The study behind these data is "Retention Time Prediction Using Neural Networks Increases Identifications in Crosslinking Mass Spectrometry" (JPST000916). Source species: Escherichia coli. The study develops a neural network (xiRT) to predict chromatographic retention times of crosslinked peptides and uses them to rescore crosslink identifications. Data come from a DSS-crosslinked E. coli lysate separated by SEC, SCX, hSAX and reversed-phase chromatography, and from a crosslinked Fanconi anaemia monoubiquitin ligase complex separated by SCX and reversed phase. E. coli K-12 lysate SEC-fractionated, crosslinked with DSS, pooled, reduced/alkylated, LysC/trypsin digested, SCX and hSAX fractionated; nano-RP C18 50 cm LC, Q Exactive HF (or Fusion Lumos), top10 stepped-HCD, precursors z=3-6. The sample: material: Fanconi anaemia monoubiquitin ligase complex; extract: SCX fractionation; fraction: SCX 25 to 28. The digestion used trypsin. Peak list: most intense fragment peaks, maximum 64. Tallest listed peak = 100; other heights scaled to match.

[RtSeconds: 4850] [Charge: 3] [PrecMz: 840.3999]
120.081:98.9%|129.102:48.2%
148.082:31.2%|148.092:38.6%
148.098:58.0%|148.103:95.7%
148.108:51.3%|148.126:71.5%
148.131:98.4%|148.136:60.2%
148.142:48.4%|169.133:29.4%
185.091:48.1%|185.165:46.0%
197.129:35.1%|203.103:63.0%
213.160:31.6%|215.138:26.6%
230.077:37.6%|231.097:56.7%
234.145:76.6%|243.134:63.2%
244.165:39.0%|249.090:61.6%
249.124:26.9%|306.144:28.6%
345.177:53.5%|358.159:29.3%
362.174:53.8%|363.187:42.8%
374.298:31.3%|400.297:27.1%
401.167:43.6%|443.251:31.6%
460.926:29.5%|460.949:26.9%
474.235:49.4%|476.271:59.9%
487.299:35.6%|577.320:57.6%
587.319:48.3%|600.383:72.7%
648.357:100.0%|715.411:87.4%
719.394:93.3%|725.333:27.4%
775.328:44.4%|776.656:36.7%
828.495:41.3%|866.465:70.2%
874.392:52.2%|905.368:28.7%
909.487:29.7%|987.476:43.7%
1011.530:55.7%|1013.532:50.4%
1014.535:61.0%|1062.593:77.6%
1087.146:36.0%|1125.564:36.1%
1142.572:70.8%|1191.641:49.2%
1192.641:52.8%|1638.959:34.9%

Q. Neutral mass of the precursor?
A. Evaluating 3 × (m/z − 1.00728) gives 2518.178 Da.

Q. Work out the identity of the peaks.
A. y2 +SK = 234.145; y3 +E = 363.187; y4 +I = 476.271; y5 +T = 577.320; y6 +A = 648.357; y7 +A = 719.394; y8 +F = 866.465; y9 +F = 1013.532; y10 +E = 1142.572; b2 +M(+15.99)T = 249.090; b3 +L = 362.174; y1-18 = 129.102; y3-18 = 345.177; b2-64 = 185.091; b8-18 = 775.328; int(IED) = 358.159; imm. F = 120.081; y9 iso1 = 1014.535

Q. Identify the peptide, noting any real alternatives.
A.
  M(+15.99)TLSADGTIEDNIEFFAATIESK (99%)

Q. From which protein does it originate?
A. Exoribonuclease 2 (rnb, Q8X7D6), residues 286 to 308.

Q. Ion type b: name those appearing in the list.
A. b2 and b3.

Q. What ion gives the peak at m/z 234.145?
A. Ion: y2. m/z: 234.145. Corresponds to the last 2 residues (SK), charge 1+.

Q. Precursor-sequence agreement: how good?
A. The calculated m/z is 840.4001, so the error is -0.3 ppm.